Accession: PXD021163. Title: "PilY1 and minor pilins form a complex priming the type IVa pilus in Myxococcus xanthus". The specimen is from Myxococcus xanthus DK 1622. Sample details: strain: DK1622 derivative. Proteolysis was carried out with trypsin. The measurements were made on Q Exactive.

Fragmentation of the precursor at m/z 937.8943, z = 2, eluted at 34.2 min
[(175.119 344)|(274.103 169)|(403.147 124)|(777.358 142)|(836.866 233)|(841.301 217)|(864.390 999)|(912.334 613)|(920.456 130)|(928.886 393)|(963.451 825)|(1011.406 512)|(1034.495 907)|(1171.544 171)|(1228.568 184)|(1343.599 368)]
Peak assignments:
175.12,y1
274.10,b3
403.15,b4
777.36,y7
836.87,y16 2+
841.30,b8
864.39,y8
912.33,b9
928.89,prec-H2O 2+
963.45,y9
1011.41,b10
1034.50,y10
1171.54,y11
1228.57,y12
1343.60,y13
Call: SDAEEDGHAVSAAEEMAR - 0.99
Error: -0.4 ppm; Share of listed intensity explained: 98%; Observed mass: 1873.774 Da; Order not shown by the fragments: S1-D2, A12-A17